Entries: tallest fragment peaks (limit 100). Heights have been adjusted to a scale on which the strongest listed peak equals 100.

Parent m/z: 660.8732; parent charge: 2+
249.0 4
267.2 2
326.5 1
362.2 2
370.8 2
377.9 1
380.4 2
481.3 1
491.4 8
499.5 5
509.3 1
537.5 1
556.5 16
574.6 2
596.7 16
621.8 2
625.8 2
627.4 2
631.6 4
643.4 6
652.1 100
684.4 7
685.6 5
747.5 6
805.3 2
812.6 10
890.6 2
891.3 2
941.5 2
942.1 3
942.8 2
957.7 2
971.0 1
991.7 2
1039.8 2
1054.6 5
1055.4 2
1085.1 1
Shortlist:
* EHLEKKGPQVR [secure]
Chemical formula: C57H97N19O17
Share of listed intensity explained: 76%
Bond coverage: 7 of 10
Ion assignments:
499.5  y4
556.5  y5 +G
684.4  y6 +K
812.6  y7 +K
941.5  y8 +E
1054.6  y9 +L
596.7  y10²⁺ +H
249.0  b2-H2O
491.4  b4-H2O
747.5  b6-H2O
652.1  precursor-H2O²⁺

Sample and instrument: The material is from Homo sapiens. The peptides result from digestion with trypsin. Fragment m/z values are accurate only to about 0.5.